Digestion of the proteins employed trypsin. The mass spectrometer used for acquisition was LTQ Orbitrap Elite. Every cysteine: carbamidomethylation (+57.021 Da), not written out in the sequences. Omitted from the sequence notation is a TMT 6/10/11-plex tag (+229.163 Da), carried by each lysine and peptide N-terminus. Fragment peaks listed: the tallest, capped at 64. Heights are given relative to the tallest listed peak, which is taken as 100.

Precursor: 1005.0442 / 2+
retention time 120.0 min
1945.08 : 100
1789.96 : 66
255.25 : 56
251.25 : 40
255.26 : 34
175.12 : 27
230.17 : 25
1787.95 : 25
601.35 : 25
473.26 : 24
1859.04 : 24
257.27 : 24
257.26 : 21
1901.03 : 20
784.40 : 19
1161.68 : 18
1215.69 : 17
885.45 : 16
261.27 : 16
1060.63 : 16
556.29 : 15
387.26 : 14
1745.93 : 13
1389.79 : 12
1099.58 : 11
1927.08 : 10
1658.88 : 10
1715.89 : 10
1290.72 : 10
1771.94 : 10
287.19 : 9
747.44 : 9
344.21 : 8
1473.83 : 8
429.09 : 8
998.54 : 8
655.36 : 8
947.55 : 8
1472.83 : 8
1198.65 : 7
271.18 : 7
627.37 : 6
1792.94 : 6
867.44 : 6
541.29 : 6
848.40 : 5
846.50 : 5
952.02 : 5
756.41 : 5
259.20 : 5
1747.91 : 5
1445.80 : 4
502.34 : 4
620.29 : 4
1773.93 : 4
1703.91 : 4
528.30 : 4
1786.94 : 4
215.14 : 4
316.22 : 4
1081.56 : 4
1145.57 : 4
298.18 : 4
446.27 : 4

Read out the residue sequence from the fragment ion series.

Precursor record: m/z 1005.0442 | charge 2+ | neutral mass 2008.074 Da.

y series, read from the C-terminus, beginning at water plus a proton (19.018):
y1 175.12: +156.10 = R
y ion 502.34: +327.22 = a gap, not read here
y ion 747.44: +245.10 = a gap that fits M + N (order open)
y ion 846.50: +99.06 = V
y ion 947.55: +101.05 = T
y ion 1060.63: +113.08 = L/I
y ion 1161.68: +101.05 = T
y ion 1290.72: +129.04 = E
y ion 1389.79: +99.07 = V
Interval from the last y ion to the full peptide (MH+): 619.29 = a gap, not read here

b ions read from the N-terminal end; the starting point is a proton (1.007):
b1 287.19: +286.18 = G with the terminal +229.16
b2 344.21: +57.02 = G
b3 473.26: +129.05 = E
b4 620.29: +147.03 = M(+15.99)
b6 848.40: +228.11 = a gap that fits D + L/I, or E + V, or M + P (order open)

Putting the steps together: GGEM[Oxidation]VETLTV[gap 245.10][gap 327.22]R. This is not a full sequence. Any L could be I.

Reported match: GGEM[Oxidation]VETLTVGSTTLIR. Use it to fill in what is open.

- GST: calculated 245.101, observed 245.10
- TLI: calculated 327.216, observed 327.22
The whole peptide comes to 2008.071 Da, against 2008.074 measured.

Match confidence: 0.99
Assignments: y1 = 175.12 | whole tag = 230.17 | a1 = 259.20 | y2-NH3 = 271.18 | b1 = 287.19 | a2 = 316.22 | b2 = 344.21 | b3 = 473.26 | y4 = 502.34 | b4-CH4SO = 556.29 | b4 = 620.29 | b5-CH4SO = 655.36 | y7 = 747.44 | b6-CH4SO = 784.40 | y8 = 846.50 | b6 = 848.40 | b7-CH4SO = 885.45 | y9 = 947.55 | b8-CH4SO = 998.54 | y10 = 1060.63 | b9-CH4SO = 1099.58 | b9-H2O = 1145.57 | y11 = 1161.68 | b10-CH4SO = 1198.65 | y12 = 1290.72 | y13 = 1389.79 | y14-CH4SO = 1472.83 | y14-CH4SO iso1 = 1473.83 | y16-CH4SO = 1658.88